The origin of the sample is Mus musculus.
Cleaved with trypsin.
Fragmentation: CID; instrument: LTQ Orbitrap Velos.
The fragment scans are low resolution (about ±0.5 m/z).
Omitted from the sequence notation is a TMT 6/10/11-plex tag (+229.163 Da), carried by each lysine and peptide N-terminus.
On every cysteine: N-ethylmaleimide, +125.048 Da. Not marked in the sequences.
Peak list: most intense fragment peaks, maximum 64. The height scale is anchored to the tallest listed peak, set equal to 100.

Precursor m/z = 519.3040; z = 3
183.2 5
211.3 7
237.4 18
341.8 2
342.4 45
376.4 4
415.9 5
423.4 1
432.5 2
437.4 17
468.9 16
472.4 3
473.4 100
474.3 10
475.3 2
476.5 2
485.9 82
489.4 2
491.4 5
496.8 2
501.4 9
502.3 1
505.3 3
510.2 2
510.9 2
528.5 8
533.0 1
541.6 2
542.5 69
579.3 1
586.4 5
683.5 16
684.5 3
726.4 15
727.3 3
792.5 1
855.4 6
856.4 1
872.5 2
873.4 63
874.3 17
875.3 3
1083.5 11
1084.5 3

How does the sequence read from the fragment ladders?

The precursor at m/z 519.3040 with charge 3+ has a neutral mass of 1554.890 Da.

The y series goes from the C-terminus, and its starting value is water plus a proton (19.018):
y1 376.4: +357.4 = K(+229.16)
y2 473.4: +97.0 = P
y3 586.4: +113.0 = L/I
y4 683.5: +97.1 = P
Taking the last y ion from MH+ leaves 872.4 = a gap (residues unknown)

b ladder (N-terminus first), start = proton (1.007):
b? 579.3: +578.3 = a gap, perhaps W + Y, after taking off the terminal +229.16
b? 726.4: +147.1 = F
b? 873.4: +147.0 = F
b? 1083.5: +210.1 = a gap, perhaps L/I + P
Step from the final b ion to the whole peptide (MH+ - H2O): 454.4 = a gap, perhaps K(+229.16) + P

From these steps alone: [578.3 Da]FFPLPK. I and L are not distinguished.

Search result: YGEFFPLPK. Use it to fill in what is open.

Gap 578.3 -> (tmt)-YGE (578.290)
Peptide mass: 1554.885 Da (calculated).

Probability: 99%
Explained peaks:
376.4	y1 +K
473.4	y2 +P
237.4	y2++
586.4	y3 +L
683.5	y4 +P
342.4	y4++
415.9	y5++ +F
579.3	b3 +YGE
726.4	b4 +F
873.4	b5 +F
437.4	b5++
485.9	b6++ +P
1083.5	b7 +L
542.5	b7++
855.4	b5-H2O
474.3	y2 M+1
684.5	y4 M+1
727.3	b4 M+1
856.4	b5-H2O M+1
874.3	b5 M+1
1084.5	b7 M+1